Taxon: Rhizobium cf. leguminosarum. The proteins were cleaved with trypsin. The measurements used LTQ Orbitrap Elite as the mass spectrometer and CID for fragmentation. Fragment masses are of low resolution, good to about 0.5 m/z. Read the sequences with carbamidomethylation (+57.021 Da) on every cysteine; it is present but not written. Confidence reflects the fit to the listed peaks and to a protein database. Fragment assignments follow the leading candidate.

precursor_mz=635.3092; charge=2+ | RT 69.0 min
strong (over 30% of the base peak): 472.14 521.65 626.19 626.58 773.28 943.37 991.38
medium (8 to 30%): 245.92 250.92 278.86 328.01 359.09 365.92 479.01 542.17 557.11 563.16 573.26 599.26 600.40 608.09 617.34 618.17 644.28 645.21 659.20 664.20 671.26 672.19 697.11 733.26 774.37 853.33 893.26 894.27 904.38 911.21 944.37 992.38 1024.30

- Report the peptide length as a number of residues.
  Residues: 11.

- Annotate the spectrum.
  y2 (245.92), y3 (359.09), y4 (472.14), y5 (573.26), y6 (644.28), y7 (773.28), y8 (904.38), y9 (991.38), b2 (278.86), b3 (365.92), b6 (697.11), b8 (911.21), b9 (1024.30), b4-H2O (479.01), b5-H2O (608.09), b8-H2O (893.26), a2 (250.92), precursor-H2O++ (626.19), y6 iso1 (645.21), y7 iso1 (774.37), b8-H2O iso1 (894.27), y9 iso1 (992.38)

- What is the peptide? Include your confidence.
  {"DYSMEATILAR": 0.99}